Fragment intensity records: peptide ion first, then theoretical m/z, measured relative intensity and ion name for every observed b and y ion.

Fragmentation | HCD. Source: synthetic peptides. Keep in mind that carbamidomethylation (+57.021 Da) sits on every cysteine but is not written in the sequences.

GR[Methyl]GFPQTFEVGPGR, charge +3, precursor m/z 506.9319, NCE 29
(165.1002, 3) = y3++
(193.6110, 3) = y4++
(265.1477, 22) = b5++
(329.1932, 24) = y3+
(379.7008, 16) = b7++
(386.2146, 98) = y4+
(432.2354, 29) = b4+
(453.2350, 12) = b8++
(485.2831, 92) = y5+
(517.7563, 12) = b9++
(614.3256, 100) = y6+
(657.3467, 32) = b6+
(758.3944, 35) = b7+
(761.3940, 45) = y7+
(862.4418, 28) = y8+
(905.4628, 8) = b8+
(1034.5054, 20) = b9+

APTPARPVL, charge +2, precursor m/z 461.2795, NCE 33
(132.1019, 5) = y1+
(169.0972, 21) = b2+
(270.1448, 6) = b3+
(326.7107, 30) = y6++
(328.2231, 2) = y3+
(377.2345, 1) = y7++
(425.7609, 2) = y8++
(484.3242, 3) = y4+
(555.3613, 12) = y5+
(652.4141, 100) = y6+
(753.4617, 33) = y7+
(850.5145, 5) = y8+

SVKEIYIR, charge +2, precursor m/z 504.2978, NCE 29
(175.1190, 17) = y1+
(187.1077, 15) = b2+
(288.2030, 4) = y2+
(315.2027, 3) = b3+
(411.2476, 94) = y6++
(444.2453, 13) = b4+
(451.2664, 20) = y3+
(460.7818, 9) = y7++
(557.3293, 4) = b5+
(564.3504, 49) = y4+
(693.3930, 100) = y5+
(821.4880, 81) = y6+

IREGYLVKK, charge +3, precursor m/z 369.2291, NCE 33
(147.1128, 36) = y1+
(187.6417, 3) = y3++
(228.6319, 2) = b4++
(244.1838, 7) = y4++
(270.1924, 14) = b2+
(275.2078, 62) = y2+
(374.2762, 45) = y3+
(399.2350, 11) = b3+
(456.2565, 96) = b4+
(487.3603, 25) = y4+
(496.7980, 5) = y8++
(619.3198, 100) = b5+
(650.4236, 1) = y5+
(732.4039, 15) = b6+
(831.4723, 2) = b7+